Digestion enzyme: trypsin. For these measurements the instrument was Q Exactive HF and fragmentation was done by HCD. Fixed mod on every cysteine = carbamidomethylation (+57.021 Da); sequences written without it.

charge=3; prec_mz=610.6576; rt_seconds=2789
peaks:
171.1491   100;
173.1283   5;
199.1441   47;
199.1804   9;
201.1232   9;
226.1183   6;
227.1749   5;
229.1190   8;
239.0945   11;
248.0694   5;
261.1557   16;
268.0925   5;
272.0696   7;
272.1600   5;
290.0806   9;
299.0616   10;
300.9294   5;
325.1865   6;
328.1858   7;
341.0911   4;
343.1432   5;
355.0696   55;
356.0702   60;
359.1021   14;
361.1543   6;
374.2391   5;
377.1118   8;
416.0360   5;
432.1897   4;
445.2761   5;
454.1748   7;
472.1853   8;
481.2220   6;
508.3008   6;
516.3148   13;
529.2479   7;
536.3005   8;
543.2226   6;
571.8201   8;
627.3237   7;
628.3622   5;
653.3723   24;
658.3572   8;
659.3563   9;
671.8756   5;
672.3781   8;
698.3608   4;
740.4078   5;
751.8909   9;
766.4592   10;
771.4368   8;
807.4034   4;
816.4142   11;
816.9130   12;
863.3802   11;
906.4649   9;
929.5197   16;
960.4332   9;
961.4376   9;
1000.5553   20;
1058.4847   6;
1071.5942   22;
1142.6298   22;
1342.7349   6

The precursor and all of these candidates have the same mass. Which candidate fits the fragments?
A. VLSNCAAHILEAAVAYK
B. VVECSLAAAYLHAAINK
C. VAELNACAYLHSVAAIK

B

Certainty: 0.99
Fragment annotation:
- 171.15: a2
- 173.13: int. SL-CO
- 199.14: b2
- 201.12: int. SL
- 229.12: int. VE
- 248.07: int. CS
- 261.16: y2
- 272.07: int. EC-H2O
- 272.16: int. SLA
- 290.08: int. EC
- 328.19: b3
- 343.14: int. CSL-H2O
- 359.10: int. ECS-H2O
- 361.15: int. CSL
- 374.24: y3
- 377.11: int. ECS
- 432.19: int. CSLA
- 445.28: y4
- 516.31: y5
- 536.30: y10^2+
- 571.82: y11^2+
- 628.36: y12^2+
- 653.37: y6
- 671.88: y13^2+
- 672.38: y13^2+ 13C
- 751.89: y14^2+
- 766.46: y7
- 807.40: y15-H2O^2+
- 816.41: y15^2+
- 816.91: y15^2+ 13C
- 929.52: y8
- 1000.56: y9
- 1071.59: y10
- 1142.63: y11
- 1342.73: y13